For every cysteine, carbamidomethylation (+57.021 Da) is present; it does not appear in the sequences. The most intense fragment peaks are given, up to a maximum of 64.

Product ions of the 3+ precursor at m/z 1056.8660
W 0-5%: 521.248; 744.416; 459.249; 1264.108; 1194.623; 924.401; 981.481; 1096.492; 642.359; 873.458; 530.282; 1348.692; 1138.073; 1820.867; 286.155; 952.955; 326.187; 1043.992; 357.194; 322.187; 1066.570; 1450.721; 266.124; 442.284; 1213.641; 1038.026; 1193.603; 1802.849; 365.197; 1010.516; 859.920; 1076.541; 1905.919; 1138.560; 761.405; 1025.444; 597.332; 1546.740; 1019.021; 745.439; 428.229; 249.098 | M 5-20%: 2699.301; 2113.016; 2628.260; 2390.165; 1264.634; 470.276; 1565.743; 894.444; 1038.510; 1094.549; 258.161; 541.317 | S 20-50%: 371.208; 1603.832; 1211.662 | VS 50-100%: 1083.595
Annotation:
- 322.187: y_2
- 459.249: y_3
- 530.282: y_4
- 744.416: y_6
- 873.458: y_7
- 1083.595: y_9
- 1211.662: y_10
- 1348.692: y_11
- 1603.832: y_14
- 859.920: y_15(2+)
- 952.955: y_17(2+)
- 1038.026: y_19(2+)
- 1138.073: y_21(2+)
- 2390.165: y_22
- 1264.108: y_23(2+)
- 2628.260: y_24
- 2699.301: y_25
- 371.208: b_3
- 470.276: b_4
- 541.317: b_5
- 642.359: b_6
- 894.444: b_8
- 981.481: b_9
- 1094.549: b_10
- 1450.721: b_14
- 1565.743: b_15
- 1820.867: b_18
- 428.229: y_7-H2O(2+)
- 1066.570: y_9-NH3
- 1194.623: y_10-NH3
- 597.332: y_10-H2O(2+)
- 761.405: b_7-H2O
- 1076.541: b_10-H2O
- 1802.849: b_18-H2O
- 258.161: int. WV-CO
- 266.124: int. HQ
- 286.155: int. WV
- 357.194: int. WVA
Plausible peptides:
- AIWVATHDSIGLGEDGPTHQPIETLAHFR (0.99)
Theoretical neutral mass: 3167.5788 Da
Precursor mass error: -0.8 ppm
Protein match: Transketolase (BJF96_g2608, A0A2J8FS45)
Protein positions: 462-490
Protein's organism: Verticillium dahliae
Observed mass: 3167.576 Da

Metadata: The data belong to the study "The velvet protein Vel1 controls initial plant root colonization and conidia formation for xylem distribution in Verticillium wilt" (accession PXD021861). The sample was prepared from Verticillium dahliae JR2. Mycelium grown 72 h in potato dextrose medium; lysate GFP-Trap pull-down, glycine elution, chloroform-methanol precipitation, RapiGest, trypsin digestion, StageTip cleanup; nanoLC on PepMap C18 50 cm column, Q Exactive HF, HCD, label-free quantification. Sample conditions: strain: JR2; material: mycelium; medium: potato dextrose medium; time: 72 h growth; extract: GFP-Trap affinity pull-down. For digestion, trypsin was used. The mass spectrometer used for acquisition was Q Exactive HF. Where isotope peaks gave a fragment's charge, it was converted to its singly charged m/z.